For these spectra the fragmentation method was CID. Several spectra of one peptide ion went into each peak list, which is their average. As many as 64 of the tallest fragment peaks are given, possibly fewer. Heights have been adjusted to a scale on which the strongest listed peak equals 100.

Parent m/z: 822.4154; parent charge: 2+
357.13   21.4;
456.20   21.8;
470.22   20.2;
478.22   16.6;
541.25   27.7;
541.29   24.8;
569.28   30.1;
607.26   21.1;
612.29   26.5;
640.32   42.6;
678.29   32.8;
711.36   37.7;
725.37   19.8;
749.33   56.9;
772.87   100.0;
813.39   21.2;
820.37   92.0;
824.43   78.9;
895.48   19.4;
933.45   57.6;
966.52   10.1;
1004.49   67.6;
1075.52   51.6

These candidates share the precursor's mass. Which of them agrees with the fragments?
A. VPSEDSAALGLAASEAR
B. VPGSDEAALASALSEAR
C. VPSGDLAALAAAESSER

C, i.e. VPSGDLAALAAAESSER. b and y ions matched to peaks: 1 for A, 2 for B and 16 for C.

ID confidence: high, 99%
Identified fragments: 357.13 [int. PSGD] | 456.20 [b5] | 470.22 [int. PSGDL] | 478.22 [y4] | 541.25 [int. PSGDLA] | 541.29 [a6] | 569.28 [b6] | 607.26 [y5] | 640.32 [b7] | 678.29 [y6] | 711.36 [b8] | 749.33 [y7] | 772.87 [y16^2+] | 813.39 [precursor-H2O^2+] | 820.37 [y8] | 824.43 [b9] | 895.48 [b10] | 933.45 [y9] | 966.52 [b11] | 1004.49 [y10] | 1075.52 [y11]